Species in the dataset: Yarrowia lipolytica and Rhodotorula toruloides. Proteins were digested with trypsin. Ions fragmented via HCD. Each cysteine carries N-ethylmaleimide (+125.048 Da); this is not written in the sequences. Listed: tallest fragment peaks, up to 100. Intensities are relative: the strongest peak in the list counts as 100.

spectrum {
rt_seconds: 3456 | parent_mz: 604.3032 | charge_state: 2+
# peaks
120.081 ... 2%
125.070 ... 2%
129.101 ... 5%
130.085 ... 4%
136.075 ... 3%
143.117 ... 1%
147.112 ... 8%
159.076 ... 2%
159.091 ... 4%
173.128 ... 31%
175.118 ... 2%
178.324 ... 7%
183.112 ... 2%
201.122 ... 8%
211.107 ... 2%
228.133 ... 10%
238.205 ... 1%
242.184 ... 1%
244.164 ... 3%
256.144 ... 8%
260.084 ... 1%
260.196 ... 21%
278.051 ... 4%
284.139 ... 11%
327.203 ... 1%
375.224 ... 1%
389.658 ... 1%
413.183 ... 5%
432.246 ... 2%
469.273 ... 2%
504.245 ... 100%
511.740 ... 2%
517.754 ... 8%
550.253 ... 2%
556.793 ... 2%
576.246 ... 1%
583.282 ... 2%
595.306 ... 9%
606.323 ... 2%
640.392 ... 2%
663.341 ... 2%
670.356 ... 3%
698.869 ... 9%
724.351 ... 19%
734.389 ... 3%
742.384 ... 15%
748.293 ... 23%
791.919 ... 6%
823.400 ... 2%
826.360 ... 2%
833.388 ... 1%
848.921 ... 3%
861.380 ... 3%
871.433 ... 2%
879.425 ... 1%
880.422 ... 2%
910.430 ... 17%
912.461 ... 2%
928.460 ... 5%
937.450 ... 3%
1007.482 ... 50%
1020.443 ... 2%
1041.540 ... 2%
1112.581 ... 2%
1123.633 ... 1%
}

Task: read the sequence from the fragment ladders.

The neutral mass of the precursor (m/z 604.3032, 2+) is 1206.592 Da.

Here is the y series, read from the C-terminus and starting from water plus a proton (19.018):
y1 147.112: +128.094 = K
y2 260.196: +113.084 = L/I
y3 375.224: +115.028 = D
y4 432.246: +57.022 = G
y5 595.306: +163.060 = Y
y6 724.351: +129.045 = E
y7 910.430: +186.079 = W
y8 1007.482: +97.052 = P
MH+ exceeds the last y ion by 200.12, corresponding to a gap consistent with L/I + S, or T + V

b fragments, read from the N-terminus, starting with one proton (1.007):
b2 201.122: +200.115 = a gap consistent with L/I + S, or T + V
b(n) 833.388: +632.266 = an unassigned stretch
Taking water and the last b ion from MH+ leaves 356.20 = an unassigned stretch

Reading, N- to C-terminus: {200.115}PWEYGDLK (unresolved stretches are given as masses). Any L could be I.

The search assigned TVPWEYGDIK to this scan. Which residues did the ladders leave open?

TV weighs 200.116, for the gap of 200.115.
Calculated mass 1206.592 Da; observed 1206.592 Da.

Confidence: near certain, 99%
Peak identities: 129.101 is y1-H2O+; 130.085 is y1-NH3+; 136.075 is Y immonium; 147.112 is y1+; 159.091 is W immonium; 173.128 is a2+; 183.112 is b2-H2O+; 201.122 is b2+; 242.184 is y2-H2O+; 256.144 is internal PW-CO; 260.196 is y2+; 284.139 is internal PW; 375.224 is y3+; 413.183 is internal PWE; 432.246 is y4+; 504.245 is y8++; 576.246 is internal PWEY; 595.306 is y5+; 724.351 is y6+; 748.293 is internal PWEYGD; 833.388 is b7+; 910.430 is y7+; 1007.482 is y8+